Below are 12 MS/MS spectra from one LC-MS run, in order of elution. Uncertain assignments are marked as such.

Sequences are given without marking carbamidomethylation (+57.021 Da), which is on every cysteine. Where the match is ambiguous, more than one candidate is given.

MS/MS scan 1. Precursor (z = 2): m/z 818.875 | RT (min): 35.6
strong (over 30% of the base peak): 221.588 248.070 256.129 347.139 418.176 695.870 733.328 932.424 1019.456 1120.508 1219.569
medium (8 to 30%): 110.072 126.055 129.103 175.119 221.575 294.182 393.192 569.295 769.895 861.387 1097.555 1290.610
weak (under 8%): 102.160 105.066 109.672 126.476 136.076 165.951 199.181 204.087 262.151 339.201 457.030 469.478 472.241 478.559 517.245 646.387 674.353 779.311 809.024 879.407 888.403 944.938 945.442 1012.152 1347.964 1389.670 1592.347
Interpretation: SCVAVTSAQPQN[+0.9840]MSR 65% / SCVAVTSAQPQ[+0.9840]NMSR 35%
Localization is not certain.
From protein: Plexin-B2 (PLXNB2, O15031)
Marked peaks (first sequence):
1120.508	y10
733.328	y6
248.070	b2
418.176	b4
347.139	b3
1019.456	y9
932.424	y8
1219.569	y11
1290.610	y12
861.387	y7
175.119	y1
393.192	y3
517.245	b5
262.151	y2
1389.670	y13

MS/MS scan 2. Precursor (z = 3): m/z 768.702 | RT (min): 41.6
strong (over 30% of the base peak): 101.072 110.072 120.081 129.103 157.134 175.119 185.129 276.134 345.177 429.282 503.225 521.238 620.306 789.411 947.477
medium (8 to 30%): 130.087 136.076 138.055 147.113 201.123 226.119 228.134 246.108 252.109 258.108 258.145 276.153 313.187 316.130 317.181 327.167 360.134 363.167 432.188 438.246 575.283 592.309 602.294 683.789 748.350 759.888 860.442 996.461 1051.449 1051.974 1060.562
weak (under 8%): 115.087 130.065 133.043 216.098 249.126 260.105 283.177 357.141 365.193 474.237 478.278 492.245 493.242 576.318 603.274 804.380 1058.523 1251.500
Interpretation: ALQENDNVCAQLSAGSTDPGKK isolated at M+1 70% / ALQENDN[+0.9840]VCAQLSAGSTDPGKK 10% / ALQEN[+0.9840]DNVCAQLSAGSTDPGKK 5%
From protein: CCR4-NOT transcription complex subunit 10 (CNOT10, Q9H9A5)
Marked peaks (first sequence):
129.103	y1-18
429.282	y4
157.134	a2
101.072	imm Q
947.477	y10
789.411	y8
185.129	b2
759.888	y15^2
147.113	y1
860.442	y9
246.108	int GST
313.187	b3
360.134	int CAQ
1060.562	y11
130.087	y1-17
133.043	imm C(cam)
216.098	int SAG
283.177	int PGK

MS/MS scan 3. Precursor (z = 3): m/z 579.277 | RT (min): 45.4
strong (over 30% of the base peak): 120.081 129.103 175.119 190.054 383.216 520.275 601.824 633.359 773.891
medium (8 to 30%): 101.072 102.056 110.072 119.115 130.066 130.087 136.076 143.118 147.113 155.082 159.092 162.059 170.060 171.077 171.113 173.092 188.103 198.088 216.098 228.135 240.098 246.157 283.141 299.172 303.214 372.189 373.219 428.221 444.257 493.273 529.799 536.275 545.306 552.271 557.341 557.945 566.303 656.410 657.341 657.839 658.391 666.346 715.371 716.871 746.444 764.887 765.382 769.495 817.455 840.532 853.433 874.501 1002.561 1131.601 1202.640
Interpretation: [+42.0106]-M[+15.9949]NTEAEQQLLHHAR 99%
Mods: acetylation on the N-terminus and oxidation on M1
Explained intensity: 59%
Backbone bonds with an ion: 13 of 13
From protein: Oxysterol-binding protein-related protein 1 (OSBPL1A, Q9BXW6)
Marked peaks:
190.054	b1
520.275	y4
175.119	y1
773.891	y13^2
383.216	y3
633.359	y5
601.824	y10^2
666.346	y11^2
765.382	y13-17^2
101.072	imm Q
110.072	imm H
746.444	y6
216.098	int NT
874.501	y7
246.157	y2
716.871	y12^2
1002.561	y8
657.839	y11-18^2 isotope
240.098	b2-64
657.341	y11-18^2
102.056	imm E
493.273	y8-17^2
162.059	a1
566.303	y9^2
188.103	int NT-28
1202.640	y10
198.088	int NT-18
1131.601	y9
764.887	y13-18^2
557.945	parent-64^3

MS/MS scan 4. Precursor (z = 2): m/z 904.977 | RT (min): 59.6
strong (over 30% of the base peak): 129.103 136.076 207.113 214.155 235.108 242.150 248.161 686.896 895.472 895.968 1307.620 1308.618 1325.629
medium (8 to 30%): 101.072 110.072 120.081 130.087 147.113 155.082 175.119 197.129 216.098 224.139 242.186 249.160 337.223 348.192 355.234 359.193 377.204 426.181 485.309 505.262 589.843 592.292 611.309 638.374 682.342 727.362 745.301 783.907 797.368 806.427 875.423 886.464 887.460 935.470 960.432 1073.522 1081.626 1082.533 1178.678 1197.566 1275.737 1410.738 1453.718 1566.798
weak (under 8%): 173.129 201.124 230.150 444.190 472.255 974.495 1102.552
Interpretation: KILKQDFETLSQETK isolated at M+1 90%
Mods: none
Explained intensity: 41%
Backbone bonds with an ion: 12 of 14
From protein: Early endosome antigen 1 (EEA1, Q15075)
Marked peaks:
129.103	y1-18
1308.618	y11-18 isotope
1307.620	y11-18
248.161	y2
1325.629	y11
592.292	y5
147.113	y1
1197.566	y10
242.186	b2
783.907	y13^2
1453.718	y12
935.470	y8
727.362	y12^2
130.087	y1-17
806.427	y7
359.193	y3-18
216.098	int SQ
101.072	imm Q
1082.533	y9
1566.798	y13
120.081	imm F
377.204	y3
505.262	y4
230.150	y2-18
173.129	int LS-28
201.124	int LS

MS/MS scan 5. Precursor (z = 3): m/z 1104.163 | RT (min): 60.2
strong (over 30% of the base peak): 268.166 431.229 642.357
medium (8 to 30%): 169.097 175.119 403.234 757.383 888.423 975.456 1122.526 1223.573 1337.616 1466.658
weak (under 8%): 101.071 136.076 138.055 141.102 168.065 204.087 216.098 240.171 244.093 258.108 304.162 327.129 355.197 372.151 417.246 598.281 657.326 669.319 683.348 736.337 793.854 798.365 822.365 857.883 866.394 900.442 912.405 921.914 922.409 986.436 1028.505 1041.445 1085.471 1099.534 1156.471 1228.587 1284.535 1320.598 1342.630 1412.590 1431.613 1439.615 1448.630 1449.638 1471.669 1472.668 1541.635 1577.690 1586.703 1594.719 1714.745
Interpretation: [+42.0106]-AGVYPEKDQAENEDGAQENTFSMDPQLER 85%
Mods: acetylation on the N-terminus
Explained intensity: 52%
Backbone bonds with an ion: 13 of 28
From protein: Dynamin-2 (DNM2, P50570)
Marked peaks:
642.357	y5
975.456	y8
1122.526	y9
757.383	y6
1337.616	y11
888.423	y7
1223.573	y10
1466.658	y12
175.119	y1
304.162	y2
417.246	y3
136.076	imm Y
1320.598	y11-17
244.093	int DQ
1594.719	y13
1577.690	y13-17
1439.615	y25^2
669.319	int PEKDQA
216.098	int NT
372.151	int QEN
1449.638	y12-17
258.108	int QE
355.197	int PEK
101.071	imm Q
598.281	int PEKDQ

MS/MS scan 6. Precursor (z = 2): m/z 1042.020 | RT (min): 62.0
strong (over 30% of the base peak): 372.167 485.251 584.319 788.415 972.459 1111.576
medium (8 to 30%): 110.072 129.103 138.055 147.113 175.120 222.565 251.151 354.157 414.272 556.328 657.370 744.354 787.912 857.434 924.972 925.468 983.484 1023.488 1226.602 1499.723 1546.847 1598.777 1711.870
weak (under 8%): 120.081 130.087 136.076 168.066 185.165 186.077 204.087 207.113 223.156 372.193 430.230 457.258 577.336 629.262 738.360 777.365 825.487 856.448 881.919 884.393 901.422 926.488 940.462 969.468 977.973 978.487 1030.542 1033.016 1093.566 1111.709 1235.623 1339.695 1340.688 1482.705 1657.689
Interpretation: AYHLVCLDPELDRAPEGK 99%
Mods: only the fixed ones
Explained intensity: 73%
Backbone bonds with an ion: 11 of 17
From protein: Chromodomain-helicase-DNA-binding protein 3 (CHD3, Q12873)
Marked peaks:
1111.576	y10
372.167	b3
485.251	b4
972.459	b8
584.319	b5
1499.723	y13
1598.777	y14
110.072	imm H
925.468	y16^2 isotope
857.434	b7
1226.602	y11
1711.870	y15
657.370	y6
924.972	y16^2
251.151	int HL
744.354	b6
129.103	y1-18
354.157	b3-18
147.113	y1
556.328	a5
1340.688	y12 isotope
1339.695	y12
457.258	a4
223.156	int HL-28
1033.016	parent-18^2
430.230	y4
1093.566	y10-18
130.087	y1-17
136.076	imm Y
856.448	y15^2
940.462	b16^2
1482.705	y13-17
207.113	a2

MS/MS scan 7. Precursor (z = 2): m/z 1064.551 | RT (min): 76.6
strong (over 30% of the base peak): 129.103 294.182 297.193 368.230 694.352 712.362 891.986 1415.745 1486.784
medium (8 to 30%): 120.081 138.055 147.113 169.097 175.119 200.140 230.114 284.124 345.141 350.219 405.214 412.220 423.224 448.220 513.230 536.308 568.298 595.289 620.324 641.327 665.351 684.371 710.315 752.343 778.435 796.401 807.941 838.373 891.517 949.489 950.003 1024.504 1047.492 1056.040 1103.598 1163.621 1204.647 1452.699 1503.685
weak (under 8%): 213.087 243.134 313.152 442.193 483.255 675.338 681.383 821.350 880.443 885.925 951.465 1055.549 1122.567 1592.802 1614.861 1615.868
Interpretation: TQDPAKAPNTPDILEIEFK isolated at M+1 90%
Mods: none
Explained intensity: 76%
Backbone bonds with an ion: 15 of 18
From protein: Argininosuccinate synthase (ASS1, P00966)
Marked peaks:
1415.745	y12
712.362	b7
891.986	y16^2
297.193	int PAK
294.182	y2
129.103	y1-18
1486.784	y13
368.230	int PAKA
694.352	b7-18
1103.598	y9
536.308	y4
345.141	b3
412.220	int DPAK
641.327	b6
230.114	b2
423.224	y3
513.230	b5
284.124	int DPA
1024.504	b10
405.214	y3-18
665.351	y5
891.517	y7
120.081	imm F
147.113	y1
778.435	y6
169.097	int PA
568.298	int PDILE
684.371	a7
796.401	b15^2
1204.647	y10
200.140	int AK
807.941	y14^2
213.087	b2-17
675.338	b13^2
1055.549	parent-17^2
1615.868	y14 isotope
243.134	int LE
442.193	b4
681.383	int PDILEI
1614.861	y14
313.152	int PNT

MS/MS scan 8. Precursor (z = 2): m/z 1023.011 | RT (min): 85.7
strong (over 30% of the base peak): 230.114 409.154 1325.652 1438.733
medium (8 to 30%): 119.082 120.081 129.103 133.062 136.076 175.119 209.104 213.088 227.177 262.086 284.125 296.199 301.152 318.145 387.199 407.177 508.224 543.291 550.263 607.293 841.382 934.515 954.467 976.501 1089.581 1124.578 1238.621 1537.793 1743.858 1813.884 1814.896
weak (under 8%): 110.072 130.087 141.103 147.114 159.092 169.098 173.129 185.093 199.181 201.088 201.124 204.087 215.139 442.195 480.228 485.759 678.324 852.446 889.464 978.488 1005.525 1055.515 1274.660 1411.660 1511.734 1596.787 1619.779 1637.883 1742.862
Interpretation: TCFVVLSNGILYQYPDR 99%
Mods: only the fixed ones
Explained intensity: 52%
Backbone bonds with an ion: 13 of 16
From protein: Pleckstrin homology domain-containing family M member 2 (PLEKHM2, Q8IWE5)
Marked peaks:
409.154	b3
1325.652	y11
1438.733	y12
262.086	b2
508.224	b4
120.081	imm F
175.119	y1
1537.793	y13
387.199	y3
550.263	y4
954.467	y7
1238.621	y10
1124.578	y9
841.382	y6
136.076	imm Y
607.293	b5
407.177	int CFV
213.088	int PD
227.177	int IL
678.324	y5
199.181	int IL-28
480.228	a4
201.124	int LS
173.129	int LS-28
185.093	int PD-28

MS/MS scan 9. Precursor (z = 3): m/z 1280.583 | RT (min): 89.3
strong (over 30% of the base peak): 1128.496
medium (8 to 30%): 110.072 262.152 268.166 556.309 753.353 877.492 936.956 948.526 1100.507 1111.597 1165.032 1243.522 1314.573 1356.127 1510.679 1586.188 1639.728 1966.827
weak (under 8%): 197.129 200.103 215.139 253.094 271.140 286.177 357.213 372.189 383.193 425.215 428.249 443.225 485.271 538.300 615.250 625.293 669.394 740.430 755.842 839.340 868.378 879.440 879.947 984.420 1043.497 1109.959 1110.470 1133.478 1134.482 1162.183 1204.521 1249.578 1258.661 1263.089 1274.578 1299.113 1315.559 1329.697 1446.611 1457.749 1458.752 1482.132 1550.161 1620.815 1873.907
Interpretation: ITAAQALAHAYFAQYHDPDDEPVADPYDQSFESR isolated at M+1 90%
Mods: none
Explained intensity: 83%
Backbone bonds with an ion: 25 of 33
From protein: Mitogen-activated protein kinase 14 (MAPK14, Q16539)
Marked peaks:
1128.496	y9
936.956	b17^2
753.353	y6
1510.679	y13
1966.827	y17
1165.032	b21^2
1356.127	b25^2
268.166	b3-18
1100.507	b20^2
556.309	b6
110.072	imm H
1243.522	y10
948.526	b10
1639.728	y14
262.152	y2
877.492	b9
1111.597	b11
1620.815	b15
357.213	b4
1458.752	b14 isotope
879.947	b16^2 isotope
1457.749	b14
253.094	int HD
1258.661	b12
286.177	b3
1110.470	y19^2 isotope
868.378	y7
1274.578	parent-17^3
1263.089	b23^2
215.139	b2
669.394	b7
271.140	int AAQ
740.430	b8
538.300	b6-18
1550.161	y26^2
1329.697	b13
197.129	b2-18
200.103	int AQ
755.842	y13^2
485.271	b5
625.293	y5
879.440	b16^2
383.193	int PVAD
1109.959	y19^2
372.189	int TAAQ

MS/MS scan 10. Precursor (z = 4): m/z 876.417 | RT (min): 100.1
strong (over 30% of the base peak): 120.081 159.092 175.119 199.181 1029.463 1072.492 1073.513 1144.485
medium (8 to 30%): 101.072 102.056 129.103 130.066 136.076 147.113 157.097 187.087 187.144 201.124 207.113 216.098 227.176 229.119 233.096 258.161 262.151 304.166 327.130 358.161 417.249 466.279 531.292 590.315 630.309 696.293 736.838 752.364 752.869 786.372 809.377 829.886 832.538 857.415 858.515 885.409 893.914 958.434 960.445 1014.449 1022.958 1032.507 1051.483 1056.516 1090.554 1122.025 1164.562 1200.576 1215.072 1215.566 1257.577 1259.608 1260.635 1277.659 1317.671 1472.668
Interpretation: LITETNCQLWVVEEQSVSQIDGDFEDYKR isolated at M+1 90%
Mods: only the fixed ones
Explained intensity: 60%
Backbone bonds with an ion: 17 of 28
From protein: ATP-binding cassette sub-family F member 1 (ABCF1, Q8NE71)
Marked peaks:
159.092	imm W
199.181	a2
1144.485	y9
1072.492	y18^2
175.119	y1
120.081	imm F
1029.463	y8
1022.958	y17^2
1472.668	y12
227.176	b2
136.076	imm Y
958.434	y16^2
1257.577	y10
829.886	y14^2
229.119	int VE
1215.566	y20^2 isotope
736.838	y12^2
960.445	b8
1122.025	y19^2
857.415	y6
893.914	y15^2
1259.608	b10
216.098	int TN
101.072	imm Q
201.124	int VE-28
1014.449	y17-17^2
1215.072	y20^2
885.409	y15-17^2
466.279	y3
102.056	imm E
786.372	y13^2
358.161	int VEE

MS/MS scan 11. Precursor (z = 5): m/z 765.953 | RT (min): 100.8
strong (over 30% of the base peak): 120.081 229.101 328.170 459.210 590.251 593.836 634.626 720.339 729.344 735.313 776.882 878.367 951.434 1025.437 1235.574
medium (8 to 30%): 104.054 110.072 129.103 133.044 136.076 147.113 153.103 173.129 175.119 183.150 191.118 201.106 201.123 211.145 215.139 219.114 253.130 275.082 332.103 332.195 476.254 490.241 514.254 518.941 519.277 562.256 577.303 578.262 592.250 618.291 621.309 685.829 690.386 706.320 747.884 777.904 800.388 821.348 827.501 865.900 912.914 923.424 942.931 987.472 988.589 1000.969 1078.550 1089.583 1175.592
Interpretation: AFITHAGSHGVYESICNGVPMVMMPLFGDQMDNAK isolated at M+1 90%
Mods: only the fixed ones
Explained intensity: 78%
Backbone bonds with an ion: 17 of 34
Marked peaks:
951.434	b18^2
120.081	imm F
1235.574	y11
328.170	int VPM
634.626	b18^3
878.367	y8
229.101	int PM
459.210	int PMVM
720.339	b14-18^2
590.251	int PMVMM
1025.437	y9
729.344	b14^2
776.882	b15-18^2
201.106	int PM-28
912.914	y16^2
685.829	b13^2
1000.969	b19^2
201.123	y2-17
136.076	imm Y
621.309	b12^2
332.103	int CNG
129.103	y1-18
865.900	b16^2
133.044	imm C(cam)
706.320	y6
618.291	y11^2
578.262	y5
821.348	y7
104.054	imm M
147.113	y1
942.931	b18-17^2
1078.550	b11
275.082	int CN
219.114	b2
332.195	b3
183.150	int PL-28
490.241	b10^2
110.072	imm H
191.118	a2
215.139	int IT
211.145	int PL

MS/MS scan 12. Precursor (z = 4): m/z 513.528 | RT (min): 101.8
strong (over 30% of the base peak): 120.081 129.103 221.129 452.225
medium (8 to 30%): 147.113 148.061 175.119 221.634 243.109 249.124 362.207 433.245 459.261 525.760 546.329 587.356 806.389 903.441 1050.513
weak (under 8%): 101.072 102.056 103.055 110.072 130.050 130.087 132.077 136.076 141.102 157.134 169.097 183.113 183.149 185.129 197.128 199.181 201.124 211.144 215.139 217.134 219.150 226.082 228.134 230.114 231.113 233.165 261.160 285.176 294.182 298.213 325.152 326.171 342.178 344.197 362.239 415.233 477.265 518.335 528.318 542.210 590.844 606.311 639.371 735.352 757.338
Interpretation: TFLALINQVFPAEEDSKK isolated at M+1 90%
Mods: none
Explained intensity: 78%
Backbone bonds with an ion: 12 of 17
From protein: Unconventional myosin-VI (MYO6, Q9UM54)
Marked peaks:
120.081	imm F
452.225	y8^2
221.129	a2
129.103	y1-18
903.441	y8
249.124	b2
433.245	b4
362.207	b3
525.760	y9^2
806.389	y7
1050.513	y9
546.329	b5
459.261	y4-18
243.109	int NQ
147.113	y1
735.352	y6
528.318	b5-18
185.129	int LA
102.056	imm E
362.239	y3
342.178	int NQV
415.233	b4-18
233.165	int FL-28
157.134	int LA-28
169.097	int PA
130.087	y1-17
141.102	int PA-28
228.134	int IN
606.311	y5
101.072	imm Q
518.335	a5
477.265	y4
231.113	b2-18
542.210	int PAEED
298.213	int LAL
261.160	int FL
344.197	b3-18

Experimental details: The sample was obtained from Homo sapiens. Conditions of this sample: material: bladder tissue; method: LC-MS/MS, Q Exactive HF. The protease used was trypsin. Fragmented by HCD.